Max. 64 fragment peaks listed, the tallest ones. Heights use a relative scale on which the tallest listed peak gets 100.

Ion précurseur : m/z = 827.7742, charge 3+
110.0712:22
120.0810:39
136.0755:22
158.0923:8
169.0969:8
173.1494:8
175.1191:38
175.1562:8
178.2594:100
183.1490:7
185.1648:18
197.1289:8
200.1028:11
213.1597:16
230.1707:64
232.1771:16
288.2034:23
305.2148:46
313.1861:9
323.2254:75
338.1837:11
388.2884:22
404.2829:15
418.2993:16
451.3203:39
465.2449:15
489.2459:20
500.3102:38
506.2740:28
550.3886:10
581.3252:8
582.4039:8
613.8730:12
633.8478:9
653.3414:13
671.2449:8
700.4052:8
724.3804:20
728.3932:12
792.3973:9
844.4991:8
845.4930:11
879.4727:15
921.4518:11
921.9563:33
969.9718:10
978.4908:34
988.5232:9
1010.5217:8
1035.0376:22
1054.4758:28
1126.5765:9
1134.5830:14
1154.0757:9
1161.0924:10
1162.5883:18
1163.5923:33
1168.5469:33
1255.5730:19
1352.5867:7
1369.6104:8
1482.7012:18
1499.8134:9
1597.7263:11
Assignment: [TMTpro]-K[TMTpro]FDLNSPW[Dioxidation]EAFPAYR, probable, 85%
Mods: a TMTpro tag on the N-terminus, a TMTpro tag on K1 and dioxidation on W8; Formula: C104[13C]14H171N23[15N]4O31; Calculated mass: 2480.2985 Da; Intensity explained: 35%; From protein: NADH dehydrogenase [ubiquinone] iron-sulfur protein 3, mitochondrial (Ndufs3, Q9DCT2); Location: 231-245; Protein's organism: Mus musculus; Observed mass: 2480.301 Da
Marked peaks:
| m/z | ion |
|---|---|
| 120.0810 | imm(F) |
| 136.0755 | imm(Y) |
| 158.0923 | y1-NH3 |
| 175.1191 | y1 |
| 305.2148 | tag ion |
| 338.1837 | y2 |
| 489.2459 | y4-NH3 |
| 500.3102 | b3²⁺ |
| 506.2740 | y4 |
| 613.8730 | b5²⁺ |
| 653.3414 | y5 |
| 724.3804 | y6 |
| 879.4727 | b9²⁺ |
| 988.5232 | b11²⁺ |
| 1054.4758 | y8-NH3 |
| 1168.5469 | y9 |
| 1255.5730 | y10 |
| 1352.5867 | y11-NH3 |
| 1369.6104 | y11 |
| 1482.7012 | y12 |
| 1597.7263 | y13 |

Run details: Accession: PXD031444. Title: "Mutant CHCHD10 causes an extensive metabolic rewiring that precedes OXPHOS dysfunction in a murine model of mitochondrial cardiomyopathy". The material is from Mus musculus. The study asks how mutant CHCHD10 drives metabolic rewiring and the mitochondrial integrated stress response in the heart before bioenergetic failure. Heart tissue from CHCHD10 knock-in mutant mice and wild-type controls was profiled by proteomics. Sample details: material: heart. Enzyme used for proteolysis: trypsin. Fragmentation was carried out by HCD, with Orbitrap Fusion Lumos as the instrument.